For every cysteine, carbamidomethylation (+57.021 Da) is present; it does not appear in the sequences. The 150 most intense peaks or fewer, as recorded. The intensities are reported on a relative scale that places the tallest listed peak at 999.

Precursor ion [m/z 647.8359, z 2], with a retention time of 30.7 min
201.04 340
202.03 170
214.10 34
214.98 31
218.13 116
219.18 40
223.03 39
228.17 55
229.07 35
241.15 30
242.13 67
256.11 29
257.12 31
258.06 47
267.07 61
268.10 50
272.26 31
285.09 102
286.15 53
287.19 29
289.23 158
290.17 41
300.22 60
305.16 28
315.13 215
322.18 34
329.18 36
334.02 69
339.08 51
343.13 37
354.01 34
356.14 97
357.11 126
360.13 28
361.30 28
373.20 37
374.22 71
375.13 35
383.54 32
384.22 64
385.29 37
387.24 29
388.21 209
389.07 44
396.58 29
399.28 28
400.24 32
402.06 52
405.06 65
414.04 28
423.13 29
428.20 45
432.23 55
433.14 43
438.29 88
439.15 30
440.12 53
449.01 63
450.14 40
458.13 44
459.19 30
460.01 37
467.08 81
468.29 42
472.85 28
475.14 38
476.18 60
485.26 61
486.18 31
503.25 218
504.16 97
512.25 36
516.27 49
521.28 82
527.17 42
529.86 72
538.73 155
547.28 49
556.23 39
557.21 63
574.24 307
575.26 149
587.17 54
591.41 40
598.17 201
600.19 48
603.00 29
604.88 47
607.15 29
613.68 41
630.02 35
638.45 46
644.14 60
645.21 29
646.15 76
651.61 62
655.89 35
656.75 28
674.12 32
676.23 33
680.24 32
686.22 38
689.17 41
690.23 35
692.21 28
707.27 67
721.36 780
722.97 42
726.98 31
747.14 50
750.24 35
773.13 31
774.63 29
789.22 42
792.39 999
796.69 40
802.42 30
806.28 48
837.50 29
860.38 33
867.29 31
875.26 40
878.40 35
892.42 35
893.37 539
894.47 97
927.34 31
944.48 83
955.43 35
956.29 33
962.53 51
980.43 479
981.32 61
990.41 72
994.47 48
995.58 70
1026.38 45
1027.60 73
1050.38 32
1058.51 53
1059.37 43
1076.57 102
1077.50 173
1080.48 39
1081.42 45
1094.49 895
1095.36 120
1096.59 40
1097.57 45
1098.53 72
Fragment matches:
1094.49  y(11)
721.36  b(7)-H2O
893.37  b(9)
980.43  y(10)
201.04  b(2)
315.13  b(3)
1077.50  b(11)
538.73  y(11)-H2O++
1095.36  y(11) iso1
218.13  y(2)
1076.57  y(11)-H2O
894.47  b(9) iso1
990.41  b(10)
384.22  y(4)-H2O
981.32  y(10) iso1
485.26  a(5)
556.23  y(6)
305.16  y(3)
Putative IDs: {"AENVVEPGPPSAK": 0.90}
PTMs: none | Formula: C56H91N15O20 | Calculated monoisotopic mass: 1293.6565 Da | Intensity explained: 35% | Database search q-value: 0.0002 | From protein: Histone acetyltransferase p300 (EP300, Q09472) | Location: 2-14 | Observed mass: 1293.657 Da

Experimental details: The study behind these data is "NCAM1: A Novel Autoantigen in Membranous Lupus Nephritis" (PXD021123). The analysed material came from Homo sapiens. Proteolytic enzyme: trypsin. The experiment used Orbitrap Fusion Lumos as its mass spectrometer. MS2 resolution: low (0.5 m/z tolerance).